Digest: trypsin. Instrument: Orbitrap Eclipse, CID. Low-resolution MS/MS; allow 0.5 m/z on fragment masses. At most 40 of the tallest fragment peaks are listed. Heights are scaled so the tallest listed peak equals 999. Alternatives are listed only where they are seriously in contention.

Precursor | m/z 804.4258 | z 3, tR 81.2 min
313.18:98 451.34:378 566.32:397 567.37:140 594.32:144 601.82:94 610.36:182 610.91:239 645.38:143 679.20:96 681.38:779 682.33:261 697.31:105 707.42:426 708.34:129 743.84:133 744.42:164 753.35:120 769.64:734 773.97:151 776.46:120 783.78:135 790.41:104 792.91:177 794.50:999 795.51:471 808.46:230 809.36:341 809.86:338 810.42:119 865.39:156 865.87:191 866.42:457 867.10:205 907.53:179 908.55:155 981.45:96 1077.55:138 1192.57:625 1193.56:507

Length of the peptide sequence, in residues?
Residues: 17.

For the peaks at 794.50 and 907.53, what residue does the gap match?
For a gap of 113.03, the match is leucine or isoleucine (L/I), with residue mass 113.08.

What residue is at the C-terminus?
K (lysine).

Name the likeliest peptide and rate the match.
(+304.21)-TGMLTGPDDPSQILDDK(+304.21) (confidence 0.99)

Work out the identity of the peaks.
* 451.34 = y1
* 566.32 = y2
* 567.37 = y2 iso1
* 594.32 = b3
* 601.82 = y8-NH3^2 or y8-H2O^2
* 610.36 = y8^2
* 645.38 = b10^2
* 681.38 = y3
* 682.33 = y3 iso1
* 707.42 = b4
* 708.34 = b4 iso1
* 743.84 = b12-H2O^2
* 753.35 = b12^2
* 773.97 = y11^2
* 776.46 = y4-H2O
* 790.41 = b5-H2O
* 794.50 = y4
* 795.51 = y4 iso1
* 808.46 = b5
* 809.36 = b13^2
* 865.39 = b6
* 866.42 = b14^2
* 907.53 = y5
* 981.45 = b16^2
* 1077.55 = b8
* 1192.57 = b9
* 1193.56 = b9 iso1

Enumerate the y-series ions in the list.
y1, y2, y3, y4, y5, y8 and y11.

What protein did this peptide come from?
Multicopper oxidase (KY5_7054, A0A291QKH4), residues 265 to 281.